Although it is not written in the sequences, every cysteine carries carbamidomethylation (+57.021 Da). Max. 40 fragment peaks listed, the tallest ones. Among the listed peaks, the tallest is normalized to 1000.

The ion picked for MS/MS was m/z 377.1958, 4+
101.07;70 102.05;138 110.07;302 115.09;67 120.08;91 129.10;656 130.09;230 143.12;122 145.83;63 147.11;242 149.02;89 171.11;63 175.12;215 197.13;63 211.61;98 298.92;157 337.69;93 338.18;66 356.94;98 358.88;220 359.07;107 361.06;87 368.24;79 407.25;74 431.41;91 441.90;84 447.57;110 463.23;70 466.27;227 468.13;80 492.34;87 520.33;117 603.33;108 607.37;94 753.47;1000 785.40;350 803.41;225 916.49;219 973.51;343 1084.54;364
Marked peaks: y1 +R (175.12) | y2 +Y (338.18) | y3 +K (466.27) | y4 +H (603.33) | y5++ +A (337.69) | y6 +E (803.41) | y7 +L (916.49) | y8 +G (973.51) | y6-H2O (785.40) | y9-NH3 (1084.54) | immonium Q (101.07) | immonium E (102.05) | immonium H (110.07)
Call: TRM(ox)QGLEAHKYR
Confidence in the match: high, 99%
Monoisotopic mass: 1504.7569 Da
Precursor mass error: -1.8 ppm
Cleavages seen: 8 of 11
Organism: Homo sapiens
Measured neutral mass: 1504.754 Da

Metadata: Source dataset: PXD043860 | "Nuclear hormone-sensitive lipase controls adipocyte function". Sampled organism(s): Homo sapiens. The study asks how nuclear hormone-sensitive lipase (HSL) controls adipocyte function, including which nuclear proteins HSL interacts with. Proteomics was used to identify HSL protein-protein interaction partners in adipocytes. The digest was prepared with trypsin. The instrument in this experiment was Q Exactive. Charge deconvolution was applied to those fragments whose charge was readable.